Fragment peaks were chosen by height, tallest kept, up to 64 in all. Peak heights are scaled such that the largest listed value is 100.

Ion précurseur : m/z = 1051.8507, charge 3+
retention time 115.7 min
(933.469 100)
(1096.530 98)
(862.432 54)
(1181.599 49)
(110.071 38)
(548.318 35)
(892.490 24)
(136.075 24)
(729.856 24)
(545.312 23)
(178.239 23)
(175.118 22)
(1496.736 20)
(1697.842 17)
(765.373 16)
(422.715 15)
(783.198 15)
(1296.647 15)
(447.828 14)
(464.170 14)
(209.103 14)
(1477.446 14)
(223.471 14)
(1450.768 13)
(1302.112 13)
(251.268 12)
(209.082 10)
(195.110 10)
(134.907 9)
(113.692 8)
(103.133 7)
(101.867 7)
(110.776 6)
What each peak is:
175.118 y1 +R
548.318 y4 +PLY
892.490 y8
1181.599 y11 +GTM
1496.736 y14 +SLD
545.312 b3 +[TMT6plex]-SLD
862.432 b6 +STE
933.469 b7 +A
1096.530 b8 +Y
729.856 b11 2+ +PQH
765.373 b12 2+ +A
209.103 internal HA
110.071 imm H
136.075 imm Y
Plausible peptides:
1. [TMT6plex]-SLDSTEAYPQHAQSLDGTMGSSIPLYR (90%)
PTMs: a TMT 6/10/11-plex tag on the N-terminus | Formula: C133[13C]4H214N35[15N]O47S | Intensity explained: 70% | Bond coverage: 11 of 26 | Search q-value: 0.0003 | Neutral mass: 3152.530 Da | Order taken from the database: S1-D3, S4-E6, P9-H11, S14-D16, G17-M19, G20-I23, P24-Y26

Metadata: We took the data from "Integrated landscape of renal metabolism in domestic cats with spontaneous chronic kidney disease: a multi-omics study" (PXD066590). Species: Felis catus. Sample conditions: material: kidney cortex. The proteins were cleaved with trypsin. Instrument: Orbitrap Fusion Lumos.